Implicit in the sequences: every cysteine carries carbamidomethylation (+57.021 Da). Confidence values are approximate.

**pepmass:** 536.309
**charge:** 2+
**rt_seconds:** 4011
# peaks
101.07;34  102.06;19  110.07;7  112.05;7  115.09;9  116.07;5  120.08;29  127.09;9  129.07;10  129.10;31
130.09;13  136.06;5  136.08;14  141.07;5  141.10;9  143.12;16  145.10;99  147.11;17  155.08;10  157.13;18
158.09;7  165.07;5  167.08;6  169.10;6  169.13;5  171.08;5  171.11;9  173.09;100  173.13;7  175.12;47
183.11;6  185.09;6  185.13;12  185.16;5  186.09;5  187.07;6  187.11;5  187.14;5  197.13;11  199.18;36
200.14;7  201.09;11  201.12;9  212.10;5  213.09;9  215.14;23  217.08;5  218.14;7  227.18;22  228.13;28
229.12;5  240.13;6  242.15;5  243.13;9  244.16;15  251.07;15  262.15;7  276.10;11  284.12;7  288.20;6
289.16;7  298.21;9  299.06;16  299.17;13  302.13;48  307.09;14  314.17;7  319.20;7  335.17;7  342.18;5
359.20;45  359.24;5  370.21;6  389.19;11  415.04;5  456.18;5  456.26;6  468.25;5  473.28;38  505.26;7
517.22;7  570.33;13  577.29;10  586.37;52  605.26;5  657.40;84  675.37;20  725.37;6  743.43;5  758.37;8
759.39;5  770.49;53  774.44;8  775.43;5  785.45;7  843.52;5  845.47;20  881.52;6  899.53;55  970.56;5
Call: TAELAINAIR
Conf.: very strong
Also possible: none
PTMs: none
Chemical formula: C46H82N14O15
Backbone bonds with an ion: 9 of 9
Taxon: Chlorella vulgaris
Fragment matches: Imm-E at 102.06 | a2 at 145.10 | b2-H2O at 155.08 | internal-LA-CO at 157.13 | y1-NH3 at 158.09 | b2 at 173.09 | y1 at 175.12 | internal-LA at 185.13 | internal-NA at 186.09 | internal-IN-CO at 200.14 | internal-AE at 201.09 | internal-EL-CO at 215.14 | internal-IN at 228.13 | internal-EL at 243.13 | b3-H2O at 284.12 | y2 at 288.20 | internal-LAI at 298.21 | internal-AIN at 299.17 | b3 at 302.13 | internal-AEL at 314.17 | y3 at 359.24 | internal-AINA at 370.21 | y4-NH3 at 456.26 | b5-H2O at 468.25 | y4 at 473.28 | y5 at 586.37 | y6 at 657.40 | y7 at 770.49 | y8-H2O at 881.52 | y8 at 899.53 | y9 at 970.56

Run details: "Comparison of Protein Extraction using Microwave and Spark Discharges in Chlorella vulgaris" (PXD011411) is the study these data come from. The sample under study is from Chlorella vulgaris. The sample: material: whole cells; treatment: spark discharge; extract: pellet; time: directly processed. Cleavage enzyme: trypsin. The instrument in this experiment was Q Exactive; ions were fragmented by HCD.